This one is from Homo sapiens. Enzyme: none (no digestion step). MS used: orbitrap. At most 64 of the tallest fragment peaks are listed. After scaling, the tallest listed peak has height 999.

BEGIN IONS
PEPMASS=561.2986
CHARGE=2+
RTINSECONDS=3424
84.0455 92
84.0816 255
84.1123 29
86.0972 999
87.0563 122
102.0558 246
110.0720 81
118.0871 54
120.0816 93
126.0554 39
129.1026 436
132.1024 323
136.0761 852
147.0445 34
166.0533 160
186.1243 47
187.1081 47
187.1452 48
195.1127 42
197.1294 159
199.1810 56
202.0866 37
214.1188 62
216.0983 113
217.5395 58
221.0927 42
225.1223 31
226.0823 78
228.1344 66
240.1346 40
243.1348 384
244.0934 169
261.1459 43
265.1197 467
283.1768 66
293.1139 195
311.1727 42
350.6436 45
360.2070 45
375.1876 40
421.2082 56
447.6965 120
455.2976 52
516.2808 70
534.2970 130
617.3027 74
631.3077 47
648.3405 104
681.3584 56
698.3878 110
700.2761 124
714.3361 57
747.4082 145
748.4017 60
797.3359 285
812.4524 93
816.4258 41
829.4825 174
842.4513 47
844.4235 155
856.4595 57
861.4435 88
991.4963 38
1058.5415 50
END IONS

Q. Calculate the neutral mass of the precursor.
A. 1120.583 Da, which is the difference m/z − 1.00728 multiplied by 2.

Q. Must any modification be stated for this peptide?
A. No, none.

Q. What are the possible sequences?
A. YEKINVNEI
Posterior probability: 99%

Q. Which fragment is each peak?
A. 84.0455 (immonium E-H2O); 84.0816 (immonium K-NH3); 86.0972 (immonium L/I); 87.0563 (immonium N); 102.0558 (immonium E); 132.1024 (y1+); 136.0761 (immonium Y); 186.1243 (internal-NV-CO); 214.1188 (internal-NV); 216.0983 (internal-NE-CO); 226.0823 (internal-NE-H2O); 228.1344 (internal-IN); 243.1348 (y2-H2O+); 244.0934 (internal-NE); 261.1459 (y2+); 265.1197 (a2+); 293.1139 (b2+); 375.1876 (y3+); 421.2082 (b3+); 455.2976 (internal-KINV); 516.2808 (b4-H2O+); 534.2970 (b4+); 631.3077 (b5-NH3+); 648.3405 (b5+); 747.4082 (b6+); 812.4524 (y7-NH3+); 829.4825 (y7+); 844.4235 (b7-NH3+); 861.4435 (b7+)